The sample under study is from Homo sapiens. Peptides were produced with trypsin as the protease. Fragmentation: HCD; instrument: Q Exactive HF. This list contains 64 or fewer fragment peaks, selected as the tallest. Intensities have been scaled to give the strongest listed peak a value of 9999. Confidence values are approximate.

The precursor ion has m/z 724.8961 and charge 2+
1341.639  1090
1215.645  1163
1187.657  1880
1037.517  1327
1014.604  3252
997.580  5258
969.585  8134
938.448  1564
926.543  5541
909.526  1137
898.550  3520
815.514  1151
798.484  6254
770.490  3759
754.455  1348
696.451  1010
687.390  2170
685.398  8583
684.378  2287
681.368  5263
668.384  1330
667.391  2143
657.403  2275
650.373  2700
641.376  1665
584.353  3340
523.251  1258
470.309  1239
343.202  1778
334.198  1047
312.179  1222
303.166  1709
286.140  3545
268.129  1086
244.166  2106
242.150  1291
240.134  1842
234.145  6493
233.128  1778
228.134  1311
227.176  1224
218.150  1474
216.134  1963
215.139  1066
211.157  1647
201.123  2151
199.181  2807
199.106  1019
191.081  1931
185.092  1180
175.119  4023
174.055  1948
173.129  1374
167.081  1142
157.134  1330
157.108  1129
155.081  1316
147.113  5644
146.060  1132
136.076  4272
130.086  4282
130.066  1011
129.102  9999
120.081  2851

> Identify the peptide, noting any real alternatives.
RVTLNTLQAW(diox)SK
Confidence: 90%
Close rivals: -

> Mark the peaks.
129.102 y1-H2O; 130.086 y1-NH3; 147.113 y1; 216.134 y2-H2O; 234.145 y2; 334.198 b6-H2O 2+; 343.202 b6 2+; 470.309 b4; 523.251 y4; 584.353 b5; 657.403 a6; 667.391 b6-H2O; 685.398 b6; 770.490 a7; 798.484 b7; 898.550 a8; 926.543 b8; 969.585 a9; 997.580 b9; 1187.657 a10; 1215.645 b10